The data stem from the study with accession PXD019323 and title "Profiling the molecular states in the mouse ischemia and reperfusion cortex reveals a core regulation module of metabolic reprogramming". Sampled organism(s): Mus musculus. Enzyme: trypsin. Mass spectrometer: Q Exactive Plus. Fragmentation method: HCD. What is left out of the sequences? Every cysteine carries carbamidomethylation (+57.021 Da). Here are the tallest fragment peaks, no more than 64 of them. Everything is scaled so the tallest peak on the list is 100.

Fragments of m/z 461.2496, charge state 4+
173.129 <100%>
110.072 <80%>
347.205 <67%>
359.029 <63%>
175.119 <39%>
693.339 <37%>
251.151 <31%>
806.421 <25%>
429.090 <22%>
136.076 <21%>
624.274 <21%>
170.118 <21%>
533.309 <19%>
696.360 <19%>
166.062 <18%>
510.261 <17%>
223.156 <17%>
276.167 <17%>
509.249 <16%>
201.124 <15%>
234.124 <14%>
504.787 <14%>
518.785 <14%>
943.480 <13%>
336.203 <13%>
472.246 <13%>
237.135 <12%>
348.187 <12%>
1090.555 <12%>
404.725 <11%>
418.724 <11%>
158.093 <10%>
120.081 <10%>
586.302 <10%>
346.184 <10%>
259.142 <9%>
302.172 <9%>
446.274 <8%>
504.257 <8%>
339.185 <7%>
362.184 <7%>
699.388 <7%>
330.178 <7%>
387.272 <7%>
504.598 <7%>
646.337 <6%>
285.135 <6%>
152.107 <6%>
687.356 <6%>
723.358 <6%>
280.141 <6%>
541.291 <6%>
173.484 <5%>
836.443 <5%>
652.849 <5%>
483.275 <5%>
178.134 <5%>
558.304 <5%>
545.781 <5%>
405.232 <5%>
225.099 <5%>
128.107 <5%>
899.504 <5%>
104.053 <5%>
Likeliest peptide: SLLHSK(+86.04)FHLCSVATR
Reliability: 0.90
Close rivals: none close
Chemical formula: C81H132N24O23S | Monoisotopic mass: 1840.9618 Da | Matched intensity: 62% | Bonds covered: 13 of 14 | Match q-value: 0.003 | Protein match: AP-2 complex subunit alpha-1 (Ap2a1, P17426) | Location: 524-538 | Neutral mass: 1840.969 Da | Termini: one end was not made by the enzyme
Peak annotations: {"y1": 175.119, "y2": 276.167, "y3": 347.205, "y4": 446.274, "y5": 533.309, "y6": 693.339, "y7": 806.421, "y8": 943.480, "y8 2+": 472.246, "y9": 1090.555, "y9 2+": 545.781, "y10 2+": 652.849, "y11 2+": 696.360, "y12 3+": 510.261, "b2": 201.124, "b7": 899.504, "b8 2+": 518.785, "y1-NH3": 158.093, "y2-NH3": 259.142, "y3-NH3": 330.178, "y11-H2O 2+": 687.356, "b10-H2O 2+": 646.337, "a2": 173.129, "int LH-CO": 223.156, "int HS": 225.099, "int LH": 251.151, "int FH": 285.135, "int SK(+86.04)": 302.172, "int HSK(+86.04)F": 586.302, "immonium H": 110.072, "immonium F": 120.081}